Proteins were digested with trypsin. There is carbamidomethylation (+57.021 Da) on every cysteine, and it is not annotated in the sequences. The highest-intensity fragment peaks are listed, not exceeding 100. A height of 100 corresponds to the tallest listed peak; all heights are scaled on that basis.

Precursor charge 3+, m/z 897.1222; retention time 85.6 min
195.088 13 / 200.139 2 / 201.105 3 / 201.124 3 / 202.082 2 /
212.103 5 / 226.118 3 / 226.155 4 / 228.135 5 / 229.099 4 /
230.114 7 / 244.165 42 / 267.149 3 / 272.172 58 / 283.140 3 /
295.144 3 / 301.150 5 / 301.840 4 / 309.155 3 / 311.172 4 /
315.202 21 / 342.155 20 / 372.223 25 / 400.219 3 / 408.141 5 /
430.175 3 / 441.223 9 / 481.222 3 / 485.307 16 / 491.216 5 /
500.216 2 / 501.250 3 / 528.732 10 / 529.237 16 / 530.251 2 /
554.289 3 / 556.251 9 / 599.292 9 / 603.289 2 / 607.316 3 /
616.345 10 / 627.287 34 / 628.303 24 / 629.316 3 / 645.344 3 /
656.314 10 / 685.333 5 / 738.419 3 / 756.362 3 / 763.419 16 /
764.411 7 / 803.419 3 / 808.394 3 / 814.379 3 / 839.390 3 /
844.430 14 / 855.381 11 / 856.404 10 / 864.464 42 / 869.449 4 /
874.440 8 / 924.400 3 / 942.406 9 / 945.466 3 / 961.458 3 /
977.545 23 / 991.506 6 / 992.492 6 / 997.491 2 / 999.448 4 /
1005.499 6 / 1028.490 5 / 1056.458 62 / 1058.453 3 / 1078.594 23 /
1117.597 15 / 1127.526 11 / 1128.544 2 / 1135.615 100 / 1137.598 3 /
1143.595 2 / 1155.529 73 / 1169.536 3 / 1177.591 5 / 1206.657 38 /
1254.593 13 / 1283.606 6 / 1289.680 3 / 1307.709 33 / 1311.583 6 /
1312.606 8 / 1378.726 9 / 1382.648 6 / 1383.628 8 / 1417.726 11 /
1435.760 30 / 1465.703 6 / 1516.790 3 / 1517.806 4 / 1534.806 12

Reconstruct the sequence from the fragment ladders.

The precursor at m/z 897.1222 with charge 3+ has a neutral mass of 2688.345 Da.

Reading the y ions from the C-terminus, with water plus a proton (19.018) as the start:
y2 244.165: +225.147 = possibly K + P
y3 315.202: +71.037 = A
y4 372.223: +57.021 = G
y5 485.307: +113.084 = L/I
y6 616.345: +131.038 = M
y7 763.419: +147.074 = F
y8 864.464: +101.045 = T
y9 977.545: +113.081 = L/I
y10 1078.594: +101.049 = T
y11 1135.615: +57.021 = G
y12 1206.657: +71.042 = A
y13 1307.709: +101.052 = T
y(n) 1435.760: +128.051 = possibly Q, or A + G
From the last y ion to the whole peptide (MH+): 1253.59 = a gap, left open

b series, read from the N-terminus, beginning at a proton (1.007):
b2 195.088: +194.081 = possibly G + H
b3 342.155: +147.067 = F
b4 441.223: +99.068 = V
b5 556.251: +115.028 = D
b6 627.287: +71.036 = A
b8 855.381: +228.094 = possibly D + L/I, or E + V, or M + P, or N + N
b9 942.406: +87.025 = S
b(n) 1056.458: +114.052 = maybe N, or G + G
b(n) 1155.529: +99.071 = V
b(n) 1254.593: +99.064 = V
b(n) 1382.648: +128.055 = possibly Q, or A + G

What the steps support is (194.081 Da)FVDA(228.094 Da)S(114.052 Da)VV(128.055 Da)TAGTLTFMLGA(225.147 Da); they leave the rest open. L is written for L/I.

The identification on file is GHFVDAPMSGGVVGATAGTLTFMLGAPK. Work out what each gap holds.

194.081 Da is GH, whose residues add up to 194.080.
228.094 Da is PM, whose residues add up to 228.093.
114.052 Da is GG, whose residues add up to 114.043.
128.055 Da is GA, whose residues add up to 128.059.
225.147 Da is PK, whose residues add up to 225.148.
Its calculated mass is 2688.340 Da, and the precursor gives 2688.345.

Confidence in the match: 99%
Annotation: {"195.088": "b2", "201.105": "internal PM-CO", "202.082": "internal SGG", "212.103": "internal GAT-H2O", "226.118": "internal GAP", "226.155": "y2-H2O", "228.135": "internal VGA", "229.099": "internal PM", "230.114": "internal GAT", "244.165": "y2", "301.150": "internal SGGV", "315.202": "y3", "342.155": "b3", "372.223": "y4", "430.175": "internal PMSGG", "441.223": "b4", "485.307": "y5", "491.216": "b10-H2O++", "500.216": "b10++", "528.732": "b11++", "556.251": "b5", "599.292": "a6", "616.345": "y6", "627.287": "b6", "645.344": "y13-H2O++", "656.314": "b14++", "763.419": "y7", "855.381": "b8", "864.464": "y8", "924.400": "b9-H2O", "942.406": "b9", "977.545": "y9", "1028.490": "b22-H2O++", "1056.458": "b11", "1078.594": "y10", "1117.597": "y11-H2O", "1127.526": "a12", "1135.615": "y11", "1155.529": "b12", "1206.657": "y12", "1254.593": "b13", "1289.680": "y13-H2O", "1307.709": "y13", "1378.726": "y14", "1382.648": "b15", "1435.760": "y15", "1517.806": "y16-NH3"}